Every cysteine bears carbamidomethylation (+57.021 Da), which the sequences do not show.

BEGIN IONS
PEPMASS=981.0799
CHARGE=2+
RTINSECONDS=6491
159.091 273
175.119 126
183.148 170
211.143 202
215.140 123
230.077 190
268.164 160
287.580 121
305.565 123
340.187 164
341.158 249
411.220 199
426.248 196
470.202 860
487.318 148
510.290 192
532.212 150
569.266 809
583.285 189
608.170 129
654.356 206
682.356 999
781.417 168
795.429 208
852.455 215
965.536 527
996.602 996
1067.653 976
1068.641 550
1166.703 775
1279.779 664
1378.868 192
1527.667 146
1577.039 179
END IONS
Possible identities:
  LPGWEVIVAPLEAVQLVK (fairly confident, 90%)
PTMs: none | Theoretical neutral mass: 1960.1397 Da | Share of listed intensity explained: 79% | Bonds covered: 8 of 17 | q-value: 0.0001 | Neutral mass: 1960.145 Da
Matched peaks: W immonium at 159.091, a2 at 183.148, b2 at 211.143, b3 at 268.164, int PLE at 340.187, int PGW at 341.158, int APLE at 411.220, int PGWE at 470.202, y4 at 487.318, int PLEAV at 510.290, int PGWEV at 569.266, b5 at 583.285, a6 at 654.356, b6 at 682.356, b7 at 795.429, b9 at 965.536, y9 at 996.602, y10 at 1067.653, y11 at 1166.703, y12 at 1279.779, y13 at 1378.868

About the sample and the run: Proteins were proteolysed with trypsin. MS instrument: Q Exactive HF.